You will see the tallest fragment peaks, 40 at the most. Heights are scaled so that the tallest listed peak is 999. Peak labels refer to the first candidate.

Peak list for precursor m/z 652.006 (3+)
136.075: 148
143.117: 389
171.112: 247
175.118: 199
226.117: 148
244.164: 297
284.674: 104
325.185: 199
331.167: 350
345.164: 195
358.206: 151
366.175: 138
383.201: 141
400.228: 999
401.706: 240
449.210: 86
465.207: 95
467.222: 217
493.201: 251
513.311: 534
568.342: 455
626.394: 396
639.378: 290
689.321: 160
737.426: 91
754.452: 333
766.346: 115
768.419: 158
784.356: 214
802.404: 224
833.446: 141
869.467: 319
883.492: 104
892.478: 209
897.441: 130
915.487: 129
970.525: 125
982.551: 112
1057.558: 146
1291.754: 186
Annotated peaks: 175.118: y1 +R, 400.228: y3 +PQ, 513.311: y4 +L, 626.394: y5 +L, 754.452: y6 +Q, 883.492: y7 +E, 970.525: y8 +S, 1057.558: y9 +S, 366.175: b3 +EVH, 467.222: b4 +T, 784.356: b7 +PGY, 897.441: b8 +L, 383.201: y3-NH3, 737.426: y6-NH3, 449.210: b4-H2O, 766.346: b7-H2O, 226.117: int PQ, 136.075: imm Y
Likeliest peptide: EVHTPGYLSSEQLLPQR
ID confidence: 0.99
PTMs: none
Formula: C86H136N24O28
Intensity explained: 47%
Backbone bonds with an ion: 11 of 16
Protein: Moesin a (MSN, A0A671WQX7)
Species: Sparus aurata
Order not shown by the fragments: E1-H3, P5-Y7, P15-Q16

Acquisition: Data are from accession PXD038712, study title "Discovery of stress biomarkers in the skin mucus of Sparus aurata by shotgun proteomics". The analysed material came from Sparus aurata. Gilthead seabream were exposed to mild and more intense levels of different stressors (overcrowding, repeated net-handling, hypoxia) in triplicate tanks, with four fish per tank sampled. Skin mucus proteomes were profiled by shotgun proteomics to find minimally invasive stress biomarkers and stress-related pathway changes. Conditions of this sample: material: skin mucus; treatment: hypoxia. Protease used: trypsin. The instrument in this experiment was Q Exactive.